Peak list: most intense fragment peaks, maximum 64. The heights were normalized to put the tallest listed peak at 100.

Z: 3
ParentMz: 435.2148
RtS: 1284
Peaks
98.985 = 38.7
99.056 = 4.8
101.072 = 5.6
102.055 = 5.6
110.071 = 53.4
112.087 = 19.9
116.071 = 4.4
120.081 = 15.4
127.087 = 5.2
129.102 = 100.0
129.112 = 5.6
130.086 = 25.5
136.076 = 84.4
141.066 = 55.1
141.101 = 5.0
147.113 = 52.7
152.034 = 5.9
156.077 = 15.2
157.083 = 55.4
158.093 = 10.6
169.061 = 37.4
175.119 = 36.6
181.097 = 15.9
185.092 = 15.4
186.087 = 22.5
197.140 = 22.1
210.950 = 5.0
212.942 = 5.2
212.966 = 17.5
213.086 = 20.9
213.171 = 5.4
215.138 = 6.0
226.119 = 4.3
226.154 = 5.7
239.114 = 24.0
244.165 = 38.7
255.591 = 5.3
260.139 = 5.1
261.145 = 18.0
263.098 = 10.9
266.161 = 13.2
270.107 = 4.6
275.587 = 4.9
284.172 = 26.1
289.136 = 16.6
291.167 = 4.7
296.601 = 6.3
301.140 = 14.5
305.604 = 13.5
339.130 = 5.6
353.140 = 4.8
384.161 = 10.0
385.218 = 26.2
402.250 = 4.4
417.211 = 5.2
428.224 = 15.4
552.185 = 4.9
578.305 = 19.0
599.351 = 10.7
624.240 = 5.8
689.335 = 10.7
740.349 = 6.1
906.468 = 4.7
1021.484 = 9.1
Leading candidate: ANPDGSYTITHK
ID confidence: very high, 99%
Other contenders: none
PTMs: none
Formula: C56H86N16O20
Theoretical neutral mass: 1302.6204 Da
Error: +1.6 ppm
Share of listed intensity explained: 42%
Bond coverage: 6 of 11
Source protein: C2 domain-containing protein (DPMN_004836, A0A9D4MSB7)
Taxon: Dreissena polymorpha
Residues the ladder does not order: A1-N2, P3-D4, G5-Y7, T8-I9
Marked peaks: [(110.071, "imm(H)"), (129.102, "y1-18"), (130.086, "y1-17"), (136.076, "imm(Y)"), (147.113, "y1"), (158.093, "a2"), (169.061, "b2-17"), (186.087, "b2"), (266.161, "y2-18"), (270.107, "PDG internal"), (284.172, "y2"), (385.218, "y3"), (599.351, "y5"), (906.468, "y8")]

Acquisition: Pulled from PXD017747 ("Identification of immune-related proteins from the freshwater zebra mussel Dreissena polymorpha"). The origin of the sample is Dreissena polymorpha. Protease for the digest: trypsin. The experiment used Q Exactive HF as its mass spectrometer.